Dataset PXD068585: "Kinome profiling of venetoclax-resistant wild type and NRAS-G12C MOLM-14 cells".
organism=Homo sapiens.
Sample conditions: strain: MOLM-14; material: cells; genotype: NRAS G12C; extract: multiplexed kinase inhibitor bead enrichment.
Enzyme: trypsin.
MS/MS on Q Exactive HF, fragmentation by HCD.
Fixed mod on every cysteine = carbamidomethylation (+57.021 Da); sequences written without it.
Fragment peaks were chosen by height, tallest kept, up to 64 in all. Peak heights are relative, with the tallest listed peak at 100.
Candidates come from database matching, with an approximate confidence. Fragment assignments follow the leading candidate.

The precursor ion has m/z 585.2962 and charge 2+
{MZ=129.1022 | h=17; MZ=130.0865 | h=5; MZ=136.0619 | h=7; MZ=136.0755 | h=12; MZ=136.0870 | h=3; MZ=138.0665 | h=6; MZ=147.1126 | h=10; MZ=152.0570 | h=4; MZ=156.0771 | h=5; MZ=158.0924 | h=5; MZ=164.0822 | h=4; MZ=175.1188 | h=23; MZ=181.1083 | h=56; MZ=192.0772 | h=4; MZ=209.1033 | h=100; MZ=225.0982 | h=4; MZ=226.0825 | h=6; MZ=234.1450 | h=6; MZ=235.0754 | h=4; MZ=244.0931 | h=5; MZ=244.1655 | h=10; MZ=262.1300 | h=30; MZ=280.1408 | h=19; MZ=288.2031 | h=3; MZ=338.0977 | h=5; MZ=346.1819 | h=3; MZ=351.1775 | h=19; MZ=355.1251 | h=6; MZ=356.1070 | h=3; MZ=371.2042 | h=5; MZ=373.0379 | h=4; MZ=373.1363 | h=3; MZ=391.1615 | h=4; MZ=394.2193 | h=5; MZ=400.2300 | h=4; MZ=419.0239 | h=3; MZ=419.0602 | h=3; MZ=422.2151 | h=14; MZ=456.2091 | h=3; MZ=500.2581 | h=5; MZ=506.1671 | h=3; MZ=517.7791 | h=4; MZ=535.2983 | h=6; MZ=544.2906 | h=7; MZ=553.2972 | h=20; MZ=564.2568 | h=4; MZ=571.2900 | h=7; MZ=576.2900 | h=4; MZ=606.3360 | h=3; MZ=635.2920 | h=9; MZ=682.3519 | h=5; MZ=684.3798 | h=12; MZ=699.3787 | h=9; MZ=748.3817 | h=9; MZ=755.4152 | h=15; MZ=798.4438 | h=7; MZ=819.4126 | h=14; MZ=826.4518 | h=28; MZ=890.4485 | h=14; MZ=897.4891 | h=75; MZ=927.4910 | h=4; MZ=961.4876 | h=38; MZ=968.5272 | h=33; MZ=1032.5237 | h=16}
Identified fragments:
175.1188 → y1+
346.1819 → y3+
564.2568 → y5+
635.2920 → y6+
748.3817 → y7+
819.4126 → y8+
890.4485 → y9+
961.4876 → y10+
1032.5237 → y11+
209.1033 → b2+
280.1408 → b3+
351.1775 → b4+
422.2151 → b5+
535.2983 → b6+
606.3360 → b7+
158.0924 → y1-NH3+
500.2581 → y5-CH4SO+
571.2900 → y6-CH4SO+
684.3798 → y7-CH4SO+
755.4152 → y8-CH4SO+
826.4518 → y9-CH4SO+
897.4891 → y10-CH4SO+
968.5272 → y11-CH4SO+
262.1300 → b3-H2O+
181.1083 → a2+
394.2193 → a5+
553.2972 → precursor-CH4SO++
576.2900 → precursor-H2O++
Top hit: HAAAALAAM(ox)NGR 0.99
Mods: oxidation on M9; Monoisotopic mass: 1168.5771 Da; Precursor mass error: +0.6 ppm; Matched intensity: 75%; Cleavages seen: 9 of 11; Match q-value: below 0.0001; From protein: Cytotoxic granule associated RNA binding protein TIA1 (TIA1, P31483); Measured neutral mass: 1168.578 Da